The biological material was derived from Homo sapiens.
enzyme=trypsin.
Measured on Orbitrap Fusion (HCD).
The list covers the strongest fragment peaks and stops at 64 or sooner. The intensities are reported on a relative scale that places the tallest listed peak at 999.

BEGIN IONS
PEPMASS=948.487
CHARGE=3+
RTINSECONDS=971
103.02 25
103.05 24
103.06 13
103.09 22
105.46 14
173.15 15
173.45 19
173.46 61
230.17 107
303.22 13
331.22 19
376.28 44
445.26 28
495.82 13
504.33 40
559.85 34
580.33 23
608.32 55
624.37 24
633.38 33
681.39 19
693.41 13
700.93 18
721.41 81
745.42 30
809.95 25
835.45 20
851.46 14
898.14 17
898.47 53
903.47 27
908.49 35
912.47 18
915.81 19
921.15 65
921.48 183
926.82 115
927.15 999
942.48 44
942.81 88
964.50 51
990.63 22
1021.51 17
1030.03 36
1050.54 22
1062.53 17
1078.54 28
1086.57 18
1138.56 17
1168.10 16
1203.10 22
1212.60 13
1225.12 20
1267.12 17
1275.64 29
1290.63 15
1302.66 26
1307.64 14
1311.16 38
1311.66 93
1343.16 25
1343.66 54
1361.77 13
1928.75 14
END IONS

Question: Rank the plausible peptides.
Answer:
1. [TMT6plex]-TNYINENM[Oxidation]EQNEQK[TMT6plex]EQK[TMT6plex] (firm, 99%)

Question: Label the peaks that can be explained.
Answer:
m/z 230.17: intact tag
m/z 303.22: a(1)
m/z 331.22: b(1)
m/z 376.28: y(1)
m/z 445.26: b(2)
m/z 495.82: y(4) 2+
m/z 504.33: y(2)
m/z 559.85: y(5) 2+
m/z 580.33: a(3)
m/z 608.32: b(3)
m/z 624.37: y(6) 2+
m/z 633.38: y(3)
m/z 681.39: y(7) 2+
m/z 693.41: a(4)
m/z 721.41: b(4)
m/z 745.42: y(8) 2+
m/z 809.95: y(9) 2+
m/z 835.45: b(5)
m/z 927.15: precursor-CH4SO 3+
m/z 942.48: precursor-H2O 3+
m/z 942.81: precursor-NH3 3+
m/z 964.50: b(6)
m/z 990.63: y(4)
m/z 1050.54: a(7)
m/z 1078.54: b(7)
m/z 1361.77: y(7)

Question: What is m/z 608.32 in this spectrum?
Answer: The annotation at m/z 608.32 is b(3), which stands for the first 3 residues (TNY), charge 1+.